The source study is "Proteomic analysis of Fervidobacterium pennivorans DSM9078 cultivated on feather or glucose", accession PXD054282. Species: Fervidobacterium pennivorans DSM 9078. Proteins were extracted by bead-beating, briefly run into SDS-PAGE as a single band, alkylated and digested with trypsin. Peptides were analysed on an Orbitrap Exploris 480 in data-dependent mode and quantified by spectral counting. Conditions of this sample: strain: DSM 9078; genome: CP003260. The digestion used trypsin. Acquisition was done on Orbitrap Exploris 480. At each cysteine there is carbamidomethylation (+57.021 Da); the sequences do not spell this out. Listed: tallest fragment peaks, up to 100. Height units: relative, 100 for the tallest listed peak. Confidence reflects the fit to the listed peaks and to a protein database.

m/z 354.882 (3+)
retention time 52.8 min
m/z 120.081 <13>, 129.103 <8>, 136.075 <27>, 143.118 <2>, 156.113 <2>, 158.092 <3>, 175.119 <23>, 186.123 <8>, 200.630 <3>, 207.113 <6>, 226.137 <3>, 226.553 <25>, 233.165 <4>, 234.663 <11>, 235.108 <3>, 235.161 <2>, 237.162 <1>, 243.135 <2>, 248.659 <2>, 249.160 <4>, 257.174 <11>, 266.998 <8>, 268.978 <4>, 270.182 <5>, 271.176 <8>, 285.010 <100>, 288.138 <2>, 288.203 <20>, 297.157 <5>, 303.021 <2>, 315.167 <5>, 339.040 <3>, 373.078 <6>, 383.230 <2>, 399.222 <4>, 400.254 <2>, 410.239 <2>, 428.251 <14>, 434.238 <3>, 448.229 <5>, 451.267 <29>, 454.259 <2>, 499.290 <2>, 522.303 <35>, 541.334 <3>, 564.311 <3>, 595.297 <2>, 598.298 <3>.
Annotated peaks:
| m/z | ion |
|---|---|
| 175.119 | y1 +R |
| 288.203 | y2 +L |
| 451.267 | y3 +Y |
| 226.137 | y3(2+) |
| 522.303 | y4 +A |
| 186.123 | b2 +GK |
| 315.167 | b3 +E |
| 428.251 | b4 +L |
| 541.334 | b5 +L |
| 158.092 | y1-NH3 |
| 434.238 | y3-NH3 |
| 297.157 | b3-H2O |
| 410.239 | b4-H2O |
| 400.254 | a4 |
| 207.113 | internal-AY-CO |
| 235.108 | internal-AY |
| 243.135 | internal-EL |
| 136.075 | Imm-Y |
Peptide call: GKELLAYLR (prob. 0.99)
PTMs: none
Elemental formula: C49H83N13O13
Intensity explained: 44%
Cleavages seen: 7 of 8
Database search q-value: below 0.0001
Protein's organism: Fervidobacterium pennivorans
Precursor neutral mass: 1061.624 Da
Order taken from the database: G1-K2